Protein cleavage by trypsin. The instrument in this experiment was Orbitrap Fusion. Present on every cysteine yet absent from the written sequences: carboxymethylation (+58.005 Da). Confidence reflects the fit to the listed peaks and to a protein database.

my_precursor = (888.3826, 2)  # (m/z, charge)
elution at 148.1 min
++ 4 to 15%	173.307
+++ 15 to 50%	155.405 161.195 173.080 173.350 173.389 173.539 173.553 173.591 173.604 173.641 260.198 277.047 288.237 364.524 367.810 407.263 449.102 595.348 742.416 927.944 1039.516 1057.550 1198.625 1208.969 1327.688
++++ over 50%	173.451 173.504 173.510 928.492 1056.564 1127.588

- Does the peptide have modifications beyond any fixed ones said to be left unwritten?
  The answer is no.

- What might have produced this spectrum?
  {"DCGDEAAQWFTSFLK": 0.99}

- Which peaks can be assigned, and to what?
  y2 = 260.198 | b2 = 277.047 | y3 = 407.263 | b4 = 449.102 | y5 = 595.348 | y6 = 742.416 | y7 = 928.492 | y8-NH3 = 1039.516 | y8 = 1056.564 | y9 = 1127.588 | y10 = 1198.625 | y11 = 1327.688

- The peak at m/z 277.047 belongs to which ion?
  m/z 277.047, ion b2, the first 2 residues (DC), charge 1+.

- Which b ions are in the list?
  b2 and b4.

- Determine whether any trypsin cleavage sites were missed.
  No.

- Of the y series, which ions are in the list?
  y2, y3, y5, y6, y7, y8, y9, y10 and y11.